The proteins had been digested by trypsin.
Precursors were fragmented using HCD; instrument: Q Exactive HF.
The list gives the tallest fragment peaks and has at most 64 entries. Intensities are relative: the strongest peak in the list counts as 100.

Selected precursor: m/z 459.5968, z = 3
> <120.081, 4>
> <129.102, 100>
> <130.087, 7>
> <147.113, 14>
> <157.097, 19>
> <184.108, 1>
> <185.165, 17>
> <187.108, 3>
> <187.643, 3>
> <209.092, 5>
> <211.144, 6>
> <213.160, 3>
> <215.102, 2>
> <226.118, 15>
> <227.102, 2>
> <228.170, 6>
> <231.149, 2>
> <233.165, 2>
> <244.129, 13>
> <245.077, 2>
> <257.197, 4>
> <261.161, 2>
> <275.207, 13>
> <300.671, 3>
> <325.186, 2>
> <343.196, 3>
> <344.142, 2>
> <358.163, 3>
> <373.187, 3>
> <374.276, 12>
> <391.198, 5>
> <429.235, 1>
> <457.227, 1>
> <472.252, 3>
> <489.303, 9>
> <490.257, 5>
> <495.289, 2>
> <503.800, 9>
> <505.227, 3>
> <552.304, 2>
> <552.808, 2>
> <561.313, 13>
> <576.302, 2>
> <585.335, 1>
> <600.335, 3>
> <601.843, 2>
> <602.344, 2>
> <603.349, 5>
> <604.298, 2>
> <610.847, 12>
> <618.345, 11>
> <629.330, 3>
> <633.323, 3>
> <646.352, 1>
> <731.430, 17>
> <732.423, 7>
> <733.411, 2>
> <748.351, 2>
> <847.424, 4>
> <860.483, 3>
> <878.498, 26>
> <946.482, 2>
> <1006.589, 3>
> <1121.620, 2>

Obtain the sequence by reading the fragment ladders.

The precursor ion (m/z 459.5968, charge 3+) has a neutral mass of 1375.769 Da.

y series read C-terminus first; origin at water plus a proton (19.018):
y1 147.113: +128.095 = K
y2 275.207: +128.094 = K
y3 374.276: +99.069 = V
y4 489.303: +115.027 = D
y5 618.345: +129.042 = E
y6 731.430: +113.085 = L/I
y7 878.498: +147.068 = F
y8 1006.589: +128.091 = K
y9 1121.620: +115.031 = D
Difference between MH+ and the last y ion: 255.16 = maybe R + V; order not shown

From a start of one proton (1.007), the b ions read from the N-terminal end:
b(n) 157.097: +156.090 = maybe R, or G + V; order not shown
b(n) 646.352: +489.255 = an unresolved gap

b 157.097 plus y 1121.620 differs from the neutral mass plus two protons by 99.07 = V

Sequence with mass gaps: [156.090]VDKFLEDVKK. Mass does not tell L from I, so L stands for either.

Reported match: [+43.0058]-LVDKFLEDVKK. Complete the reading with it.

- [+43.0058]-L: calculated 156.090, observed 156.090
The peptide's calculated mass is 1375.771 Da.

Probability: 0.90
Fragment assignments: immonium F at 120.08, a1 at 129.10, y1-NH3 at 130.09, y1 at 147.11, b1 at 157.10, internal-VD-CO at 187.11, y3 2+ at 187.64, internal-VD at 215.10, a2 at 228.17, internal-FL-CO at 233.17, internal-DK at 244.13, internal-ED at 245.08, y2-H2O at 257.20, internal-FL at 261.16, y2 at 275.21, y5-H2O 2+ at 300.67, a3 at 343.20, internal-EDV at 344.14, internal-LED at 358.16, y3 at 374.28, internal-DKF at 391.20, internal-LEDV at 457.23, y4 at 489.30, y8-NH3 2+ at 495.29, y8 2+ at 503.80, internal-FLED at 505.23, y9-H2O 2+ at 552.30, y9-H2O 2+ 13C at 552.81, y9 2+ at 561.31, y5-H2O at 600.34, y10-H2O 2+ at 601.84, y10-H2O 2+ 13C at 602.34, y10 2+ at 610.85, y5 at 618.35, b5-NH3 at 629.33, b5 at 646.35, y6 at 731.43, y7-H2O at 860.48, y7 at 878.50, y8 at 1006.59, y9 at 1121.62